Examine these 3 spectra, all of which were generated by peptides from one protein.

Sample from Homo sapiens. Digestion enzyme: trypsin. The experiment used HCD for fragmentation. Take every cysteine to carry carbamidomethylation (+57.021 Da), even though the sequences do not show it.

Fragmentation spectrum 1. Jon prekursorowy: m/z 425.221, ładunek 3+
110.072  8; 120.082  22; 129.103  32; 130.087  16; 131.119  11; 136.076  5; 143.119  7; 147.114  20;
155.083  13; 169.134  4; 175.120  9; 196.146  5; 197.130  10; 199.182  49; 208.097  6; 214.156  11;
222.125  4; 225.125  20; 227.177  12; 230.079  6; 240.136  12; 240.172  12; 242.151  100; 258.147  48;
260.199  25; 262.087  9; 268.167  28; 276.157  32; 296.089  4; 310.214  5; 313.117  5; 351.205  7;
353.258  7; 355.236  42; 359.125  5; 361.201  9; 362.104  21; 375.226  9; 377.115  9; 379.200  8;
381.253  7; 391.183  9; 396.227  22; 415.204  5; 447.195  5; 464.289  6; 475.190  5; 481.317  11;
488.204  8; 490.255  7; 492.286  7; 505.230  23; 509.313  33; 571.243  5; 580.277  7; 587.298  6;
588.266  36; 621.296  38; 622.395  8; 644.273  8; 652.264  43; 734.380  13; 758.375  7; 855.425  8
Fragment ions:
242.151,b2
258.147,y2-H2O
652.264,y5
355.236,b3
588.266,y5-CH4SO
509.313,b5
129.103,y1-H2O
276.157,y2
268.167,int. IPG
505.230,y4
396.227,int. QIPG
225.125,b2-NH3
147.114,y1
130.087,y1-NH3
155.083,int. PG
481.317,a5
214.156,a2
391.183,y3
262.087,int. M[+15.9949]N
377.115,int. M[+15.9949]ND
488.204,y4-NH3
855.425,y8-CH4SO
644.273,int. PGIM[+15.9949]ND
622.395,b6
758.375,y7-CH4SO
381.253,int. IPGI
492.286,b5-NH3
230.079,int. ND
359.125,int. NDE
415.204,int. PGIM[+15.9949]
Hits:
1) IQIPGIM[+15.9949]NDEK - near certain

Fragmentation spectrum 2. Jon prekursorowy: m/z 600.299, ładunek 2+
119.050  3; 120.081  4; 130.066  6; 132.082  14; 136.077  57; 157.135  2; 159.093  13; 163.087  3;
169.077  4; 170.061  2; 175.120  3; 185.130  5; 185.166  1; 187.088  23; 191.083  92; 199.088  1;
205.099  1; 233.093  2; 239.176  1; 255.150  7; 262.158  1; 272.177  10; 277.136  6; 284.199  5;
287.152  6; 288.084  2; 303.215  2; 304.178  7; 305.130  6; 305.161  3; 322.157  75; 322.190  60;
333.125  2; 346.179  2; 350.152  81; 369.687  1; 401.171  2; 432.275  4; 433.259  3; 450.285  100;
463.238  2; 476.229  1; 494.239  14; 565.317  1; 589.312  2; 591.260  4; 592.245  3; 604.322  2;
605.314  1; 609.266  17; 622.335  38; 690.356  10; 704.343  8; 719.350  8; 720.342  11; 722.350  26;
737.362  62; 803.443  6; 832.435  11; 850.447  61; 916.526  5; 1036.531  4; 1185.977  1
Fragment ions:
450.285,y3
350.152,b2
322.157,a2
737.362,y6
850.447,y7
136.077,immonium Y
622.335,y5
159.093,immonium W
832.435,y7-H2O
720.342,y6-NH3
719.350,y6-H2O
304.178,int. FR
1036.531,y8
432.275,y3-H2O
120.081,immonium F
433.259,y3-NH3
604.322,y5-H2O
303.215,y2
401.171,int. LN[+0.9840]GD
288.084,int. N[+0.9840]GD
463.238,b3
565.317,y4
476.229,int. GDFR
Hits:
1) YWLN[+0.9840]GDFRK - near certain

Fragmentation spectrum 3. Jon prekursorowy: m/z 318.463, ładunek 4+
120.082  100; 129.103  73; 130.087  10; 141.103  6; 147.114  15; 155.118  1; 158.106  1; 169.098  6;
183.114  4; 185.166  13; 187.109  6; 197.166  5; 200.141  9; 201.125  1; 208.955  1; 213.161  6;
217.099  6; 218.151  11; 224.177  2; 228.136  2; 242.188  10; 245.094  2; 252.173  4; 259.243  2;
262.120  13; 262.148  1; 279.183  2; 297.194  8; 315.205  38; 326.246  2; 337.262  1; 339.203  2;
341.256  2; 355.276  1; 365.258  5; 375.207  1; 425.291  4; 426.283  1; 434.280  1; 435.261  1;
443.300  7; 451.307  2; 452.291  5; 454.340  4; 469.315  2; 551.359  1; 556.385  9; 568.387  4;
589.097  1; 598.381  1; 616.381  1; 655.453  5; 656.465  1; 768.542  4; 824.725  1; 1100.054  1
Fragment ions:
120.082,immonium F
129.103,y1-H2O
315.205,y3
147.114,y1
185.166,int. LV-CO
262.120,b2
218.151,y2
242.188,int. LK
130.087,y1-NH3
200.141,y2-H2O
556.385,y5
297.194,y3-H2O
443.300,y4
141.103,int. PA-CO
169.098,int. PA
213.161,int. LV
655.453,y6
768.542,y7
425.291,y4-H2O
454.340,int. LKLV
245.094,b2-NH3
341.256,int. KLV
469.315,int. NLKL
228.136,int. NL
326.246,int. LVI
375.207,b3
158.106,y3++
616.381,b5
201.125,y2-NH3
355.276,int. LKL
Hits:
1) FNLKLVIKPAK - near certain

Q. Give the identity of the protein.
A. Hepatitis A virus cellular receptor 2 (HAVCR2, Q8TDQ0).

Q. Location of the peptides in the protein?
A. YWLNGDFRK (82-90), IQIPGIMNDEK (112-122), FNLKLVIKPAK (123-133).

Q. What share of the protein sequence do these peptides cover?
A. Covered residues: 31/301 (10%).